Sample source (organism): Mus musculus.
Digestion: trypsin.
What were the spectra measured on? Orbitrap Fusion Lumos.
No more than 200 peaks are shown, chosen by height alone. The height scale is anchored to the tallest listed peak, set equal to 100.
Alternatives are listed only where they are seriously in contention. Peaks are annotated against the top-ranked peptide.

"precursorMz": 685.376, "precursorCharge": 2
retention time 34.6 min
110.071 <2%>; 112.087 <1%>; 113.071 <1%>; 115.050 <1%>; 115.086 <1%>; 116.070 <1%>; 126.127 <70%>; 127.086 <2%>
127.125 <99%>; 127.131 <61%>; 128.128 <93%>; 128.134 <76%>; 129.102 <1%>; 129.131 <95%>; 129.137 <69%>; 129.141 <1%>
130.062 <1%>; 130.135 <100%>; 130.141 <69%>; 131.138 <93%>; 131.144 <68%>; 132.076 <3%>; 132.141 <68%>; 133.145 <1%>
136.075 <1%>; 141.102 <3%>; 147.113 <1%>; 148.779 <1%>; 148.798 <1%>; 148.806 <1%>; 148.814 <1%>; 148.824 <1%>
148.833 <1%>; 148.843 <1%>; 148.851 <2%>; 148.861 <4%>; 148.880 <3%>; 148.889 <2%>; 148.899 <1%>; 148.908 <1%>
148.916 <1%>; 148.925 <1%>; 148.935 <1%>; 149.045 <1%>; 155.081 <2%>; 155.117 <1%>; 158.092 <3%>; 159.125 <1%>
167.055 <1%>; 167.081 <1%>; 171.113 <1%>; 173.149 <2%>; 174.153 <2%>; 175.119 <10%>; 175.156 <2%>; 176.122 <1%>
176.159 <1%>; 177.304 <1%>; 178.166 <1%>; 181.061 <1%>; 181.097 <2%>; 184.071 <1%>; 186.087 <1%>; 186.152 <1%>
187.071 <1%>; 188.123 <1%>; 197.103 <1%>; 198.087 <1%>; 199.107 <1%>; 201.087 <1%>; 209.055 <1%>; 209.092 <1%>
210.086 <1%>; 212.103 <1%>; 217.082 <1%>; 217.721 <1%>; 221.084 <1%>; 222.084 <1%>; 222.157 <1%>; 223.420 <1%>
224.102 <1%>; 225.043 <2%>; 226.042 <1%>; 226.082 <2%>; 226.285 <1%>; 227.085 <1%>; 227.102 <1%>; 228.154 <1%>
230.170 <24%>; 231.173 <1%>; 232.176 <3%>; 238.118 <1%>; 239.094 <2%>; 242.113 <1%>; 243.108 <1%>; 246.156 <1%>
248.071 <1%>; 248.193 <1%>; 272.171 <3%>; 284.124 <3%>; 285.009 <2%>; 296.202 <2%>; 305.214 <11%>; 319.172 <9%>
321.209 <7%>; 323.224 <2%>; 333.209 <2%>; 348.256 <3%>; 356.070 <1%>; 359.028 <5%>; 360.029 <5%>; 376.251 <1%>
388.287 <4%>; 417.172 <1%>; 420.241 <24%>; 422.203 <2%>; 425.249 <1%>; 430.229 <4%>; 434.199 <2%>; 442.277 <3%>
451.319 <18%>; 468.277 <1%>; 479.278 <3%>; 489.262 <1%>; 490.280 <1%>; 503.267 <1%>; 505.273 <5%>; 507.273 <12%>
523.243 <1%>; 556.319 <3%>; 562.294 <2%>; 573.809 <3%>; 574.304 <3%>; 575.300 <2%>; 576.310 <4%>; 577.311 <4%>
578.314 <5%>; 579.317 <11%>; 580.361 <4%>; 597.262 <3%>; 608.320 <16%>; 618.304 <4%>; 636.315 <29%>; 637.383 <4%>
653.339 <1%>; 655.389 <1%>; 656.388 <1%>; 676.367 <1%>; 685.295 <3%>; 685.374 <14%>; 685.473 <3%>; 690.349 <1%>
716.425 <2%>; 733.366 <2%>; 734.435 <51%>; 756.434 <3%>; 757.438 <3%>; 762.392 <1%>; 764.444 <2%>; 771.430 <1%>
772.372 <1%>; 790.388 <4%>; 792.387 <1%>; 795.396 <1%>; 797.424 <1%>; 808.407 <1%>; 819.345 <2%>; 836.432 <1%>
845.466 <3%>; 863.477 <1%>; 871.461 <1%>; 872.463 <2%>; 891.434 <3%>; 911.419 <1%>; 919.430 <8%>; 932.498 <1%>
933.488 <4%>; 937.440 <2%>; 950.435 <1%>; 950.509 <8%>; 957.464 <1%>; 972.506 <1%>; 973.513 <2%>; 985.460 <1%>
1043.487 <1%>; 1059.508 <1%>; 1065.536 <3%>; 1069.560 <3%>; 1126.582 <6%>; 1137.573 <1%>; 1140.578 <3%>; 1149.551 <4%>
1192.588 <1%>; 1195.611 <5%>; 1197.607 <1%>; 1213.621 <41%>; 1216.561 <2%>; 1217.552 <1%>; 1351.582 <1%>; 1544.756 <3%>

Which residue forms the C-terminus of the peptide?
K, that is, lysine.

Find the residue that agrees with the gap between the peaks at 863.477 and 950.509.
The spacing comes out at 87.032. That corresponds to serine (S), residue mass 87.032.

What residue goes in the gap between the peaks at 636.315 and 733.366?
A difference of 97.051 is observed; it matches proline (P), residue mass 97.053.

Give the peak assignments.
451.319 = y1; 580.361 = y2; 637.383 = y3; 734.435 = y4; 863.477 = y5; 950.509 = y6; 420.241 = b1; 507.273 = b2; 636.315 = b3; 733.366 = b4; 790.388 = b5; 919.430 = b6; 716.425 = y4-H2O; 845.466 = y5-H2O; 932.498 = y6-H2O; 933.488 = y6-NH3; 489.262 = b2-H2O; 618.304 = b3-H2O; 772.372 = b5-H2O; 479.278 = a2; 608.320 = a3; 762.392 = a5; 891.434 = a6; 676.367 = prec-H2O++; 685.374 = prec++; 127.086 = int PG-CO; 155.081 = int PG; 187.071 = int GE; 199.107 = int EP-CO; 209.092 = int EP-H2O; 217.082 = int SE; 227.102 = int EP; 284.124 = int EPG; 305.214 = cleaved tag; 126.127 = tag reporter; 127.125 = tag reporter; 127.131 = tag reporter; 128.128 = tag reporter; 128.134 = tag reporter; 129.131 = tag reporter; 129.137 = tag reporter; 129.141 = tag reporter; 130.135 = tag reporter; 130.141 = tag reporter; 131.138 = tag reporter; 131.144 = tag reporter; 132.141 = tag reporter; 133.145 = tag reporter

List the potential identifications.
(tmtpro)-DSEPGEK(tmtpro)
Confidence: 0.99
Next best: none found

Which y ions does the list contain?
y1, y2, y3, y4, y5 and y6.

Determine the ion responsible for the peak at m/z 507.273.
The peak at m/z 507.273 belongs to b2, i.e. the first 2 residues (DS), charge 1+.

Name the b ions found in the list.
b1, b2, b3, b4, b5 and b6.

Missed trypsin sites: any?
None were missed.